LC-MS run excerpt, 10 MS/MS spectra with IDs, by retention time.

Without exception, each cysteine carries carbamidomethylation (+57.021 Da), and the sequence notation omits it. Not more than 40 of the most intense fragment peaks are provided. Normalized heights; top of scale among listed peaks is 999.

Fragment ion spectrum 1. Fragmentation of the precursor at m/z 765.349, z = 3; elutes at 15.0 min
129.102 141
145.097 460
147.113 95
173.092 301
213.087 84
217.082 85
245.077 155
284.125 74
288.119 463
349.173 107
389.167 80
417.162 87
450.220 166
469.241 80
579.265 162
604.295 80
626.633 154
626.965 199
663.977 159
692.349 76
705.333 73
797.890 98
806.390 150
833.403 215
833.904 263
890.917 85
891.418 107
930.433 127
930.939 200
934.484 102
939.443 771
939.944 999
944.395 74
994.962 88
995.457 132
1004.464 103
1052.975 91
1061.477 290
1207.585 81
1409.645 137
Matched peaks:
mz,ion
147.113,y1 +K
349.173,y3 +SD
450.220,y4 +T
579.265,y5 +E
692.349,y6 +I
806.390,y7 +N
934.484,y8 +K
1207.585,y11 +SAD
604.295,y11²⁺
1409.645,y13 +SD
705.333,y13²⁺
797.890,y15²⁺ +GK
833.403,y16²⁺ +A
890.917,y17²⁺ +D
939.443,y18²⁺ +P
1061.477,y20²⁺ +DE
173.092,b2 +TA
288.119,b3 +D
417.162,b4 +E
129.102,y1-H2O
930.433,y18-H2O²⁺
930.939,y18-NH3²⁺
994.962,y19-H2O²⁺
995.457,y19-NH3²⁺
145.097,a2
389.167,a4
213.087,int. PD
217.082,int. DE-CO
245.077,int. DE
284.125,int. PDA
469.241,int. PDAGK
833.904,y16²⁺ isotope
891.418,y17²⁺ isotope
939.944,y18²⁺ isotope
Matches:
1. TADEPDAGKSDSADKNIETSDK (prob. 99%)
Bonds covered: 15 of 21; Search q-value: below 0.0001; Protein: Kelch repeat-containing protein (TGME49_229000, A0A125YP46); Protein positions: 47-68

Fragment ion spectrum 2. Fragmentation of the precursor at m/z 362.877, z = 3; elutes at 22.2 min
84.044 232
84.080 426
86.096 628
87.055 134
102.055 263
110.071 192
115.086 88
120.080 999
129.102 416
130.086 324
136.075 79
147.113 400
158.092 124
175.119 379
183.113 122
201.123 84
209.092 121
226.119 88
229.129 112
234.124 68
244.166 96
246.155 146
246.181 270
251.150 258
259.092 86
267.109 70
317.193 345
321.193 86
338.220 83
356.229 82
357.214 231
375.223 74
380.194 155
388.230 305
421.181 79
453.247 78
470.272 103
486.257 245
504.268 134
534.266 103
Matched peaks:
mz,ion
147.113,y1 +K
246.181,y2 +V
375.223,y3 +E
504.268,y4 +E
356.229,b3 +NKL
470.272,b4 +N
129.102,y1-H2O
130.086,y1-NH3
357.214,y3-H2O
486.257,y4-H2O
226.119,b2-NH3
338.220,b3-H2O
453.247,b4-NH3
87.055,a1
84.044,immonium E-H2O
84.080,immonium K-NH3
86.096,immonium L/I
102.055,immonium E
Matches:
1. NKLNLEEVK (prob. 99%)
Bonds covered: 6 of 8; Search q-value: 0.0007; Protein: Dihydrolipoamide acetyltransferase component of pyruvate dehydrogenase complex (PDHE2, S8GMY7); Protein positions: 625-633

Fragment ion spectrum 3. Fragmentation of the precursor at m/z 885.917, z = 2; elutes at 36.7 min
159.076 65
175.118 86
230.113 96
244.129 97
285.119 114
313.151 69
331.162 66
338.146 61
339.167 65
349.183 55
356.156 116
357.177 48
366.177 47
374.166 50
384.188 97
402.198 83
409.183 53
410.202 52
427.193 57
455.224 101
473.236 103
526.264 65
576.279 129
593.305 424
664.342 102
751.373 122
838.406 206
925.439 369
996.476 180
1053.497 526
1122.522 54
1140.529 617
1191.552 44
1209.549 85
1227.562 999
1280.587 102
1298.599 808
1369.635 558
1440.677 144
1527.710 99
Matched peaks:
mz,ion
175.118,y1 +R
349.183,y3 +SS
593.305,y5 +PF
664.342,y6 +A
751.373,y7 +S
838.406,y8 +S
925.439,y9 +S
996.476,y10 +A
1053.497,y11 +G
1140.529,y12 +S
1227.562,y13 +S
1298.599,y14 +A
1369.635,y15 +A
1440.677,y16 +A
1527.710,y17 +S
244.129,b3 +SGV
331.162,b4 +S
402.198,b5 +A
473.236,b6 +A
576.279,y5-NH3
1122.522,y12-H2O
1209.549,y13-H2O
1280.587,y14-H2O
313.151,b4-H2O
384.188,b5-H2O
455.224,b6-H2O
526.264,b7-H2O
159.076,int. SA
230.113,int. SAA
Matches:
1. SGVSAAASSGASSSAPFSSR (prob. 99%)
Bonds covered: 15 of 19; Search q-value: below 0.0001; Protein: Uncharacterized protein (TGME49_313270, S8G2W7); Protein positions: 276-295

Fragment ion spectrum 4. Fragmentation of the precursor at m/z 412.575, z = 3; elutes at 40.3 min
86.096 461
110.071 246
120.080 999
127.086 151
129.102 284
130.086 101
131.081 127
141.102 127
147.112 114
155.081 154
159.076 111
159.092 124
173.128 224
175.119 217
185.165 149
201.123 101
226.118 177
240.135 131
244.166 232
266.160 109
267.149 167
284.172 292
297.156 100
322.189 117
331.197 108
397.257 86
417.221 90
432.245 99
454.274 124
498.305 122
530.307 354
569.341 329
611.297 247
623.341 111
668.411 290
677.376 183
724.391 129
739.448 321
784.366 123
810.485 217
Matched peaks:
mz,ion
147.112,y1 +K
284.172,y2 +H
397.257,y3 +L
498.305,y4 +T
569.341,y5 +A
668.411,y6 +V
739.448,y7 +A
810.485,y8 +A
454.274,y9²⁺ +P
322.189,y10³⁺ +G
159.076,b2 +AS
129.102,y1-H2O
130.086,y1-NH3
266.160,y2-H2O
131.081,a2
244.166,a3
127.086,int. GP-CO
155.081,int. GP
173.128,int. SL-CO
201.123,int. SL
226.118,int. GPA
240.135,int. PAA
297.156,int. GPAA
86.096,immonium L/I
110.071,immonium H
Matches:
1. ASLGPAAVATLHK (prob. 99%)
Bonds covered: 11 of 12; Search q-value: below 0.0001; Protein: CRAL/TRIO domain protein (TGME49_282170, S8GEX7); Protein positions: 208-220

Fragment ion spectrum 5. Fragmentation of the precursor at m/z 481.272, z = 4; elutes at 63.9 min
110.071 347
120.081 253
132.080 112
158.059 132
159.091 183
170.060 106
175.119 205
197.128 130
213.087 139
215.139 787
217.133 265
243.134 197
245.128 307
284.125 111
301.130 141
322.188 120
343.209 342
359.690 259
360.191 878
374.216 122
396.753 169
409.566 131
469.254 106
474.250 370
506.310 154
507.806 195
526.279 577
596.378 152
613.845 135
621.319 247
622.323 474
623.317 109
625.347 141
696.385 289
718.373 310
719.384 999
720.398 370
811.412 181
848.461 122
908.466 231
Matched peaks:
mz,ion
175.119,y1 +R
322.188,y2 +F
469.254,y3 +F
526.279,y4 +G
625.347,y5 +V
696.385,y6 +A
811.412,y7 +D
908.466,y8 +P
507.806,b8²⁺
613.845,b10²⁺ +PD
409.566,b10³⁺
284.125,int. PDA
110.071,immonium H
120.081,immonium F
159.091,immonium W
Matches:
1. WKRPPLVHPDAVGFFR (prob. 99%)
Bonds covered: 8 of 15; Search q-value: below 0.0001; Protein: Aquarius, putative (TGME49_314410, S8G2P7); Protein positions: 134-149

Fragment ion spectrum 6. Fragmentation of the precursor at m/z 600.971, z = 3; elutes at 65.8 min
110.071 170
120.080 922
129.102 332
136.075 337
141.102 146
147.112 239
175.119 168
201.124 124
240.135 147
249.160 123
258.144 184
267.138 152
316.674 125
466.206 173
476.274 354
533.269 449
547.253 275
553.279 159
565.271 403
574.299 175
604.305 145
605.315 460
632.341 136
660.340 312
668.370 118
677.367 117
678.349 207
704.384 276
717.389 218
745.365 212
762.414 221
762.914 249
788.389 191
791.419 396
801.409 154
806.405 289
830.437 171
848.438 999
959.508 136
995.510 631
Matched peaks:
mz,ion
147.112,y1 +K
476.274,y4 +SLE
605.315,y5 +E
704.384,y6 +V
791.419,y7 +S
848.438,y8 +G
995.510,y9 +F
258.144,b2 +EK
565.271,b5 +YSG
678.349,b6 +L
806.405,b7 +Q
129.102,y1-H2O
830.437,y8-H2O
553.279,y10-H2O²⁺
240.135,b2-H2O
547.253,b5-H2O
660.340,b6-H2O
788.389,b7-H2O
201.124,int. SL
120.080,immonium F
136.075,immonium Y
Matches:
1. EKYSGLQFGSVESLEK (prob. 99%)
Bonds covered: 10 of 15; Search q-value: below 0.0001; Protein: AT hook motif-containing protein (TGME49_309250, S8ESA1); Protein positions: 2147-2162

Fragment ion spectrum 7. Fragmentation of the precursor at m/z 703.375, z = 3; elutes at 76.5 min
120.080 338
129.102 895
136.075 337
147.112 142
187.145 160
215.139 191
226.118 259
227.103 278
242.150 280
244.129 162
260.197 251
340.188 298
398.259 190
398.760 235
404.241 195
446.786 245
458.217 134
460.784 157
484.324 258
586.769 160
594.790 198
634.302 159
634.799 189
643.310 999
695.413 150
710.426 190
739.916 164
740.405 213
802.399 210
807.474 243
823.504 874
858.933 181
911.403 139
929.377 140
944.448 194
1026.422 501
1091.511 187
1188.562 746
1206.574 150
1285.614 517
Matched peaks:
mz,ion
260.197,y2 +KL
944.448,y7
1091.511,y8 +F
1188.562,y9 +P
594.790,y9²⁺
1285.614,y10 +P
643.310,y10²⁺
484.324,b4
710.426,b6 +PE
823.504,b7 +I
460.784,b8²⁺ +P
634.302,y10-H2O²⁺
634.799,y10-NH3²⁺
226.118,b2-NH3
858.933,b14-NH3²⁺
227.103,int. PE
244.129,int. DK
340.188,int. PEI
120.080,immonium F
136.075,immonium Y
Matches:
1. KNLKPEIPPFENYYDKL (prob. 90%)
Bonds covered: 7 of 16; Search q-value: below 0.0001; Protein: Translation elongation factor 2 family protein, putative (TGME49_205470, S8F5K7); Protein positions: 936-952

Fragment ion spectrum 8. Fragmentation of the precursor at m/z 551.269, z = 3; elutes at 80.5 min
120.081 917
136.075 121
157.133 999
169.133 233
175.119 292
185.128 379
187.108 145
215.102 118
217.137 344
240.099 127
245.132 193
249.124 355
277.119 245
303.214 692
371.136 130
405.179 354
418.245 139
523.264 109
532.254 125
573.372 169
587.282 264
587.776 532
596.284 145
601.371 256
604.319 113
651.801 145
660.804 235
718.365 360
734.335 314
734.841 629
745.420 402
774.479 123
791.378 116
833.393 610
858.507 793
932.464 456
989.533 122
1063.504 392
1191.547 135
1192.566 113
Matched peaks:
mz,ion
175.119,y1 +R
303.214,y2 +K
418.245,y3 +D
604.319,y4 +W
718.365,y5 +N
833.393,y6 +D
932.464,y7 +V
1063.504,y8 +M
532.254,y8²⁺
1191.547,y9 +Q
596.284,y9²⁺
660.804,y10²⁺ +E
734.335,y11²⁺ +F
185.128,b2 +AL
587.776,y9-NH3²⁺
651.801,y10-H2O²⁺
157.133,a2
187.108,int. VD-CO
215.102,int. VD
249.124,int. FE-CO
277.119,int. FE
405.179,int. FEQ
120.081,immonium F
Matches:
1. ALFEQMVDNWDKR (prob. 99%)
Bonds covered: 11 of 12; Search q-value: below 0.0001; Protein: Pyridine nucleotide-disulfide oxidoreductase domain-containing protein (TGME49_261030, S8F4E0); Protein positions: 504-516

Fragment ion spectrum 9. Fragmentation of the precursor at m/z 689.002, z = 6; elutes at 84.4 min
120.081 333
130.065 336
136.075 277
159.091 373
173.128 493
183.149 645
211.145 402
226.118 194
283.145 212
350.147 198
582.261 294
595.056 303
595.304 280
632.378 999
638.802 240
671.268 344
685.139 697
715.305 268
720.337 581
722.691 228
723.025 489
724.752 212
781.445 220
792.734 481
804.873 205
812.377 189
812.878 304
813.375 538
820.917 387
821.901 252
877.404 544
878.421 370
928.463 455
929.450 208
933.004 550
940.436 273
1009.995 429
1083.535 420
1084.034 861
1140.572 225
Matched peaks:
mz,ion
632.378,y5
820.917,y14²⁺
928.463,y16²⁺ +TN
1009.995,y17²⁺ +Y
1083.535,y18²⁺ +F
722.691,y18³⁺
792.734,y20³⁺ +PL
715.305,b7
582.261,b11²⁺
638.802,b12²⁺ +I
720.337,b13²⁺ +Y
813.375,b14²⁺ +W
877.404,b15²⁺ +Q
226.118,b2-H2O
804.873,b14-NH3²⁺
183.149,int. PL-CO
211.145,int. PL
350.147,int. PDH
812.377,int. PDHIYW
120.081,immonium F
136.075,immonium Y
159.091,immonium W
723.025,y18³⁺ isotope
1084.034,y18²⁺ isotope
Matches:
1. DKQDGGNVPDHIYWQPLFYTNPHSEKESVDPQFLK (prob. 90%)
Bonds covered: 11 of 34; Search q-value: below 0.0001; Protein: Rhoptry kinase family protein ROP26 (Incomplete catalytic triad) (ROP26, A0A125YSW0); Protein positions: 120-154

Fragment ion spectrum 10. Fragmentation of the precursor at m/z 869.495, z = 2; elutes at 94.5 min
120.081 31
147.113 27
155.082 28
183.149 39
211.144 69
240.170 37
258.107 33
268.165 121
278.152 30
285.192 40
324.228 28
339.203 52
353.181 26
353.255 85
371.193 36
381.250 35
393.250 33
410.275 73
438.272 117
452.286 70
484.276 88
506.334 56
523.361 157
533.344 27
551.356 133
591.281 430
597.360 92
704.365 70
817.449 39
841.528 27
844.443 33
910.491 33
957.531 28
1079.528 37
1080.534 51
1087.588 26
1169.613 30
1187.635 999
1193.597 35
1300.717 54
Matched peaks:
mz,ion
147.113,y1 +K
278.152,y2 +M
591.281,y5 +PTD
704.365,y6 +I
817.449,y7 +I
1187.635,y11
1300.717,y12 +I
438.272,b5
551.356,b6 +I
1169.613,y11-H2O
533.344,b6-H2O
410.275,a5
523.361,a6
155.082,int. GP
183.149,int. PL-CO
211.144,int. PL
268.165,int. GPL
324.228,int. PLI
371.193,int. PSSV
381.250,int. GPLI
484.276,int. PSSVI
597.360,int. PSSVII
Matches:
1. AVGPLIPSSVIIPTDMK (prob. 90%)
Bonds covered: 7 of 16; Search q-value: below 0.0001; Protein: Thioredoxin, putative (TGME49_209950, A0A125YN61); Protein positions: 137-153

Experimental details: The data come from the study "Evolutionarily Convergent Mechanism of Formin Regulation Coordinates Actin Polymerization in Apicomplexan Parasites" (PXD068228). Organism of origin: Toxoplasma gondii ME49. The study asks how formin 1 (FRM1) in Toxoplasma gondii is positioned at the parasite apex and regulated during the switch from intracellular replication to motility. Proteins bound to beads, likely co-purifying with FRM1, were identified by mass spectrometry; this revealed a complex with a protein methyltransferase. Conditions of this sample: strain: ME49; extract: in-gel tryptic digest. The proteins were cleaved with trypsin. Instrument: Orbitrap Eclipse.